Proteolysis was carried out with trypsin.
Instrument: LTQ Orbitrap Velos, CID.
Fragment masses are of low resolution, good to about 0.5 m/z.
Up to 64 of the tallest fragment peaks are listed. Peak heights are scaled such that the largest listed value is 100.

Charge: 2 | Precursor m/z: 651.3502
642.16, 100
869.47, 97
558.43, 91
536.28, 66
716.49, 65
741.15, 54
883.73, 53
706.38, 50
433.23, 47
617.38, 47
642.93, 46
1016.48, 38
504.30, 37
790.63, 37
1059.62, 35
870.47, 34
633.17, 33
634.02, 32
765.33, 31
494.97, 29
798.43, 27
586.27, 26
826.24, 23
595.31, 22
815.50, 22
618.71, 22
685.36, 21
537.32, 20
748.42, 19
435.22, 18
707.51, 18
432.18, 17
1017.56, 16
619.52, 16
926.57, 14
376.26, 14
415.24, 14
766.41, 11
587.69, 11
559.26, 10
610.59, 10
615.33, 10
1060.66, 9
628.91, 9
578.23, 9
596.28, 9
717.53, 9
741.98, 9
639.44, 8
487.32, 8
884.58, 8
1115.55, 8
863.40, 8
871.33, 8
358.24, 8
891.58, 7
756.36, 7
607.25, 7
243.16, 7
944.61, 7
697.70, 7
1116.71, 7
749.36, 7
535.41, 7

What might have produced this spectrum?
LEDEVVLAGTQK (0.99)

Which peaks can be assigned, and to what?
642.16 [prec-H2O++], 869.47 [b8], 716.49 [y7], 433.23 [y4], 617.38 [y6], 504.30 [y5], 1059.62 [y10], 870.47 [b8 iso1], 798.43 [b7], 586.27 [b5], 815.50 [y8], 685.36 [b6], 926.57 [b9 or y9-H2O], 376.26 [y3], 415.24 [y4-H2O], 1060.66 [y10 iso1], 717.53 [y7 iso1], 487.32 [b4 or y5-NH3], 243.16 [b2], 944.61 [y9]

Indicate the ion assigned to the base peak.
At m/z 642.16 the ion is prec-H2O++, which denotes the whole peptide after loss of water.

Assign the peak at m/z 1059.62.
The annotation at m/z 1059.62 is y10, which stands for the last 10 residues (DEVVLAGTQK), charge 1+.

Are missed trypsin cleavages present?
The peptide contains none.

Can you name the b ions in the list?
b2, b5, b6, b7 and b8.